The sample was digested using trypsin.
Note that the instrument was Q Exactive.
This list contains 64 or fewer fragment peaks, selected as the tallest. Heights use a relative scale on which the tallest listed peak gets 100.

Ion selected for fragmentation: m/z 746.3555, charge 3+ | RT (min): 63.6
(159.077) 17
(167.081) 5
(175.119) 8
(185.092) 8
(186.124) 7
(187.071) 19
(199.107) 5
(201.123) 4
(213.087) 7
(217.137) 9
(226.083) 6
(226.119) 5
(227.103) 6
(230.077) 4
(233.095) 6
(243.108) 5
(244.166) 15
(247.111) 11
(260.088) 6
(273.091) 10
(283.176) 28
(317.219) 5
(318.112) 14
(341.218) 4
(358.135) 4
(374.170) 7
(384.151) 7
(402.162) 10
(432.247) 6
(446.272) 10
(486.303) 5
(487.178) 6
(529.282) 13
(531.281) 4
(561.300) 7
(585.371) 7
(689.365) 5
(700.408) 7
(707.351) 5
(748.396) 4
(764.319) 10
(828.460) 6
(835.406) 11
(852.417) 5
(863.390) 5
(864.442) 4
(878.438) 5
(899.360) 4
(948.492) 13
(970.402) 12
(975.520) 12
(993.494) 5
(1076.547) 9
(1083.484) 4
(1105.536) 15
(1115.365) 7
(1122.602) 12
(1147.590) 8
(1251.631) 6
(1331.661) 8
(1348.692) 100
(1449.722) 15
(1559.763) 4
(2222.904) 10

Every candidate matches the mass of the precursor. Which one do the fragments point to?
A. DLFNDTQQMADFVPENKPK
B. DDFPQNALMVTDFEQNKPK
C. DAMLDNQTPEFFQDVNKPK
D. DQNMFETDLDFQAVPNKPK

DAMLDNQTPEFFQDVNKPK (C). How many b and y ions does each candidate match? 2 for A, 3 for B, 12 for C and 3 for D.

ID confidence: 99%
Ions assigned: {"a2": 159.077, "b2": 187.071, "internal TP": 199.107, "internal PE": 227.103, "internal DN": 230.077, "internal NQ": 243.108, "y2": 244.166, "b3": 318.112, "internal DNQ": 358.135, "internal PEF": 374.170, "y4": 486.303, "y5": 585.371, "y6": 700.408, "internal PEFFQD": 764.319, "y7": 828.460, "y8": 975.520, "y9": 1122.602, "y10": 1251.631, "y11-NH3": 1331.661, "y11": 1348.692, "y12": 1449.722, "y13-H2O": 1559.763}